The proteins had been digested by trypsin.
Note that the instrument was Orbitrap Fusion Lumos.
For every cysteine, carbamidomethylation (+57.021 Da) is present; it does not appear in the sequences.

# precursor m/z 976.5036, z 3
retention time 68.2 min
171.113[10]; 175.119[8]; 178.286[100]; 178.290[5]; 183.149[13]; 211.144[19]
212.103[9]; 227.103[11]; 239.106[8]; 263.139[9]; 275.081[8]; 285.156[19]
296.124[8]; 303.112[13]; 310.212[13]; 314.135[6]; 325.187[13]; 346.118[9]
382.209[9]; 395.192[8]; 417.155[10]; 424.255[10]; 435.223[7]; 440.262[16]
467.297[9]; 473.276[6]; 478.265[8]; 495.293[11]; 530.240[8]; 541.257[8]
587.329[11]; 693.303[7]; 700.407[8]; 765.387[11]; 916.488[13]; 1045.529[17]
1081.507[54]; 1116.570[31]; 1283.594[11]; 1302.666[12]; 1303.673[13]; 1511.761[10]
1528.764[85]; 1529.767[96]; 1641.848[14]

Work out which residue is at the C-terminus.
Lysine, i.e. K.

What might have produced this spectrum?
AVNPLVYLNCAALPESVAESELFGHVK (0.99)

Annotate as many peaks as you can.
y14 13C 1529.767, y14 1528.764, y10 1116.570, b3 285.156, y9 1045.529, y4 440.262, y15 1641.848, y8 916.488, internal PLV 310.212, y12 13C 1303.673, internal NPL 325.187, internal CAA 303.112, y12 1302.666, y5 587.329, b5 495.293, internal VNPL 424.255, internal NCAA 417.155, b2 171.113, b4 382.209, a5 467.297, internal NCA 346.118, internal PLVYLN 700.407, b5-NH3 478.265, internal PES-H2O 296.124, internal PLVY 473.276, internal PES 314.135

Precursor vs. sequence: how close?
The calculated m/z equals 976.5039; accordingly, the error equals -0.3 ppm.